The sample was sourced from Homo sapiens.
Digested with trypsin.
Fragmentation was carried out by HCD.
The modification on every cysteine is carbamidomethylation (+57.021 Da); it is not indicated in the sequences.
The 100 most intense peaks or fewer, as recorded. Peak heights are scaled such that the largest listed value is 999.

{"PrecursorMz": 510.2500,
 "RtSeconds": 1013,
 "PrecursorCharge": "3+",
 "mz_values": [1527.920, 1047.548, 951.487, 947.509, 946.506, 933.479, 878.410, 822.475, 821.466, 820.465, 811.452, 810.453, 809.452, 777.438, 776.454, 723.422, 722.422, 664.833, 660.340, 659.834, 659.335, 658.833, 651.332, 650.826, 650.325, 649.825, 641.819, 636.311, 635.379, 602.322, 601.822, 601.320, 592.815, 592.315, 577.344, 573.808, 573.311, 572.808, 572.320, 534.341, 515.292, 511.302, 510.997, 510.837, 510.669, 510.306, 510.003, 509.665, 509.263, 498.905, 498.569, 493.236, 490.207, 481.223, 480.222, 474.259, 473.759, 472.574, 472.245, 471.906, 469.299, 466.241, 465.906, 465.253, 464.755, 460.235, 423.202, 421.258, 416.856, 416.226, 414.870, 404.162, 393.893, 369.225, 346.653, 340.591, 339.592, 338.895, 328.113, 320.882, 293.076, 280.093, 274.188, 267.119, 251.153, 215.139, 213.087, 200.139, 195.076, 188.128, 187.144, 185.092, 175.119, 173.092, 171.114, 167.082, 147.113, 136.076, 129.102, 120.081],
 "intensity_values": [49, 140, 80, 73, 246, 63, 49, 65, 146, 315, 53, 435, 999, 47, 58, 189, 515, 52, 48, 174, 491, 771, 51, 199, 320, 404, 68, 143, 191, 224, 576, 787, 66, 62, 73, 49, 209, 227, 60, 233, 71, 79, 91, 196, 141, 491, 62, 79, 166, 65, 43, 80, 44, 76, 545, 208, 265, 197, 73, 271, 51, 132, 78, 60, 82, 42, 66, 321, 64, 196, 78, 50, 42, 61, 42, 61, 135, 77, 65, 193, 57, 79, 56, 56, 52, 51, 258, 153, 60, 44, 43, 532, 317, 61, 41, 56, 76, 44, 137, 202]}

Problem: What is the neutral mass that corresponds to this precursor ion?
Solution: The neutral mass is 1527.728 Da, from (m/z − 1.00728) × 3.

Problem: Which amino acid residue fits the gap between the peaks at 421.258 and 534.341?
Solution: Difference 113.083, in line with leucine or isoleucine (L/I) (residue mass 113.084).

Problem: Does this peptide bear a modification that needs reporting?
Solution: Yes, specifically deamidation on N3.

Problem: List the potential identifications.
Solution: DPN(deam)GPTHSSTLFVR
Posterior probability: 99%
Other contenders: nothing close

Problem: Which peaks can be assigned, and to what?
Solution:
120.081 F immonium
175.119 y1
185.092 a2
187.144 TL-28 internal
195.076 b2-18
213.087 b2
215.139 TL internal
274.188 y2
328.113 b3
404.162 b8(2+)
421.258 y3
423.202 PTHS internal
464.755 y8-18(2+)
465.253 y8-18(2+) isotope
471.906 y13(3+)
472.245 y13(3+) isotope
473.759 y8(2+)
474.259 y8(2+) isotope
534.341 y4
572.808 y10(2+)
573.311 y10(2+) isotope
573.808 y10(2+) 2nd isotope
592.315 y11-18(2+)
592.815 y11-17(2+)
601.320 y11(2+)
601.822 y11(2+) isotope
602.322 y11(2+) 2nd isotope
635.379 y5
649.825 y12-18(2+)
650.325 y12-18(2+) isotope
650.826 y12-18(2+) 2nd isotope
651.332 y12-18(2+) 3rd isotope
658.833 y12(2+)
659.335 y12(2+) isotope
659.834 y12(2+) 2nd isotope
660.340 y12(2+) 3rd isotope
722.422 y6
723.422 y6 isotope
809.452 y7
810.453 y7 isotope
811.452 y7 2nd isotope
946.506 y8
947.509 y8 isotope
1047.548 y9